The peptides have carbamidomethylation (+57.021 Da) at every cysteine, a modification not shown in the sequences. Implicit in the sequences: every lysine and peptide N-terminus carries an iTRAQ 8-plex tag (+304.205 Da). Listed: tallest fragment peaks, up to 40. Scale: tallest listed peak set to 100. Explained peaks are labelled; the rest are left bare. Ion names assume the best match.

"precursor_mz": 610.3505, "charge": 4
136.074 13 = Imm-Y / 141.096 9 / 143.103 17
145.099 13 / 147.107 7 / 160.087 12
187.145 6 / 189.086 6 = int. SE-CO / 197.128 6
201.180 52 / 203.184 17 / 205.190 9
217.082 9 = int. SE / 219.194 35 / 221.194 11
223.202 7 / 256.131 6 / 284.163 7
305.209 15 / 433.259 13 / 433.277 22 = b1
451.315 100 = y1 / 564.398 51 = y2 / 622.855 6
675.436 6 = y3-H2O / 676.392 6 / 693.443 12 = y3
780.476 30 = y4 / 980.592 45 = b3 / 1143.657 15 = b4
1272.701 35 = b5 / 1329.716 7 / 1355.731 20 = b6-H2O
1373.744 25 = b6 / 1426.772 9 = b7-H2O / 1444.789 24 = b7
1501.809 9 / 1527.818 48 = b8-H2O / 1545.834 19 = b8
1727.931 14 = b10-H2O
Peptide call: QKDYETATLSEIK, high
Chemical formula: C87[13C]21H180N25[15N]3O34
Error: -4.2 ppm
Share of listed intensity explained: 65%
Bond coverage: 11 of 12
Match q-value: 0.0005
Protein match: Alpha-actinin-1 (Actn1, Q7TPR4)
Residues: 419-431
Species: Mus musculus
Observed mass: 2437.373 Da

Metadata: Sample organism: Mus musculus. Recorded for this sample: material: cultured fibroblast cells; time: 24 h treatment; medium: DMEM with 10% fetal bovine serum; mixed in run: normal NIH-3T3 and Ras-transformed NIH-3T3 cells treated with vehicle (DMSO), geldanamycin, PU-H71 or pochoxime A. The digest was prepared with trypsin. The peptides were measured on TripleTOF 5600.